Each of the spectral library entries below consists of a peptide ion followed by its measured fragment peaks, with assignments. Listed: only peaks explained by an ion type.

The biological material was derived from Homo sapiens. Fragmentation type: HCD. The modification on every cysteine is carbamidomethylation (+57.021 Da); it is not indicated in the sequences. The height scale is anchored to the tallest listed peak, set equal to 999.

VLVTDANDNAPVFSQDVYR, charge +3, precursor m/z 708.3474
    120.082 <477> "imm(F)"
    136.077 <241> "imm(Y)"
    175.120 <358> "y1"
    185.166 <470> "a2"
    213.161 <622> "b2"
    301.116 <71> "int. DAN"
    312.230 <80> "b3"
    338.181 <141> "y2"
    437.251 <93> "y3"
    552.283 <221> "y4"
    555.790 <276> "y9++"
    767.376 <485> "y6"
    828.417 <85> "b8"
    914.443 <999> "y7"
    996.477 <91> "b10-NH3"
    1013.510 <350> "b10"
    1110.566 <664> "y9"
Est. probability: 90%

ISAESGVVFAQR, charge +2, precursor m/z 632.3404
    120.081 <70> "imm(F)"
    131.082 <69> "int. SA-CO"
    159.078 <120> "int. SA"
    173.129 <265> "a2"
    175.120 <307> "y1"
    183.114 <237> "b2-H2O"
    201.089 <160> "int. AE"
    201.124 <313> "b2"
    254.151 <379> "b3-H2O"
    272.164 <76> "b3"
    288.121 <208> "int. SAE"
    303.178 <37> "y2"
    374.215 <194> "y3"
    383.196 <39> "b4-H2O"
    521.287 <489> "y4"
    620.357 <774> "y5"
    719.430 <187> "y6"
    776.447 <599> "y7"
    846.464 <38> "y8-NH3"
    863.477 <999> "y8"
    974.515 <38> "y9-H2O"
    992.521 <371> "y9"
    1063.558 <476> "y10"
    1150.593 <371> "y11"
Est. probability: 99%

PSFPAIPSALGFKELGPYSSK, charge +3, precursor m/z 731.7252
    102.056 <85> "imm(E)"
    120.081 <996> "imm(F)"
    129.102 <379> "y1-H2O"
    130.086 <92> "y1-NH3"
    136.076 <134> "imm(Y)"
    141.102 <267> "int. PA-CO"
    147.113 <121> "y1"
    155.081 <29> "int. GP"
    157.097 <326> "a2"
    167.082 <719> "b2-H2O"
    169.097 <999> "int. PA"
    185.092 <555> "b2"
    217.134 <46> "int. FP-CO"
    234.145 <90> "y2"
    238.119 <141> "int. PSA-H2O"
    245.129 <80> "int. FP"
    256.129 <198> "int. PSA"
    282.182 <245> "int. PAI"
    314.150 <275> "b3-H2O"
    316.166 <133> "int. FPA"
    321.177 <109> "y3"
    332.162 <95> "b3"
    369.215 <86> "int. AIPS"
    573.302 <55> "int. PSALGF"
    581.290 <103> "y5"
    613.335 <47> "b6"
    638.313 <185> "y6"
    699.374 <56> "y20+++"
    751.401 <110> "y7"
    790.920 <350> "y15++"
    791.422 <370> "y15++ iso1"
    862.426 <49> "y8-H2O"
    880.440 <127> "y8"
    1008.532 <105> "y9"
    1212.633 <186> "y11"
    1580.823 <165> "y15"
    1581.825 <190> "y15 iso1"
Est. probability: 99%

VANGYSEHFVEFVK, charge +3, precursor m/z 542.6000
    110.071 <181> "imm(H)"
    120.081 <497> "imm(F)"
    129.102 <421> "y1-H2O"
    130.086 <385> "y1-NH3"
    136.076 <404> "imm(Y)"
    143.118 <999> "a2"
    147.113 <645> "y1"
    171.113 <651> "b2"
    172.071 <196> "int. NG"
    186.087 <112> "int. AN"
    243.109 <141> "int. ANG"
    246.181 <283> "y2"
    335.134 <219> "int. NGY"
    393.249 <313> "y3"
    453.249 <208> "y7++"
    504.278 <79> "y4-H2O"
    522.291 <258> "y4"
    561.284 <399> "y9++"
    621.362 <234> "y5"
    642.812 <211> "y10++"
    643.319 <214> "y10++ iso1"
    671.326 <571> "y11++"
    719.834 <327> "y12-NH3++"
    728.346 <881> "y12++"
    755.354 <300> "y13-NH3++"
    763.865 <601> "y13++"
    768.427 <486> "y6"
    905.485 <420> "y7"
    1034.526 <171> "y8"
    1121.559 <520> "y9"
    1284.616 <79> "y10"
    1341.637 <96> "y11"
Est. probability: 99%

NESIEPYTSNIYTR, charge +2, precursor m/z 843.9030
    201.125 <13> "int. SI"
    216.099 <63> "a2"
    226.083 <58> "b2-H2O"
    244.093 <229> "b2"
    276.167 <13> "y2"
    313.114 <208> "b3-H2O"
    330.167 <53> "int. ESI"
    331.124 <123> "b3"
    426.199 <261> "b4-H2O"
    439.230 <25> "y3"
    444.208 <61> "b4"
    555.246 <67> "b5-H2O"
    556.231 <30> "b5-NH3"
    557.782 <80> "y9++"
    573.253 <246> "b5"
    753.390 <60> "y6"
    834.898 <28> "p-H2O++"
    835.395 <32> "p-NH3++"
    854.442 <56> "y7"
    934.407 <23> "b8"
    1017.498 <26> "y8"
    1114.554 <999> "y9"
    1243.598 <355> "y10"
    1356.674 <102> "y11"
    1443.718 <72> "y12"
Est. probability: 99%